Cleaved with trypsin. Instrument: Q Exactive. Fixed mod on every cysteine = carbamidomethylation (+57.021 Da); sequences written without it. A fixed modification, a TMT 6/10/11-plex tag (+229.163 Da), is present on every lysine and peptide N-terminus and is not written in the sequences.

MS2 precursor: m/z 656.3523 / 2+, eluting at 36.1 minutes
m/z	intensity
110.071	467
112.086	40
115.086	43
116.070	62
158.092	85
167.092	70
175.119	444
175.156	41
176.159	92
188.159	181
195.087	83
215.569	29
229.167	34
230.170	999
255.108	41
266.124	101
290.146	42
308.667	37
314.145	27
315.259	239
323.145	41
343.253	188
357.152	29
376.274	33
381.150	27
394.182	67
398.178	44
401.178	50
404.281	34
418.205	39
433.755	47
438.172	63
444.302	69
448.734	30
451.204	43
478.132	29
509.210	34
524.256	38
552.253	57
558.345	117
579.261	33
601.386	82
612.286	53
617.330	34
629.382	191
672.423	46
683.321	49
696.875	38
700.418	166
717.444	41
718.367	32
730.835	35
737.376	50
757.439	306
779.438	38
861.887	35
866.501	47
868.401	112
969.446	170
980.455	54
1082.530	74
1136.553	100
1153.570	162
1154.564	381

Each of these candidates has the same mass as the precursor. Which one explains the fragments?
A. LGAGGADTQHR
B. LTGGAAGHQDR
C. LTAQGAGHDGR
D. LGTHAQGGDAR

B - LTGGAAGHQDR. Matched b and y ion counts: 3 for A, 13 for B, 7 for C and 4 for D.

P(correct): 99%
Annotation: 110.071 (H immonium), 112.086 (R-NH3 immonium), 158.092 (y1-NH3), 167.092 (int(GH-CO)), 175.119 (y1), 195.087 (int(GH)), 230.170 (tag ion), 266.124 (int(HQ)), 290.146 (y2), 315.259 (a1), 323.145 (int(GHQ)), 343.253 (b1), 381.150 (int(HQD)), 394.182 (int(AGHQ)), 401.178 (y3-NH3), 418.205 (y3), 438.172 (int(GHQD)), 444.302 (b2), 558.345 (b4), 601.386 (a5), 612.286 (y5), 629.382 (b5), 672.423 (a6), 683.321 (y6), 700.418 (b6), 757.439 (b7), 868.401 (y9), 969.446 (y10)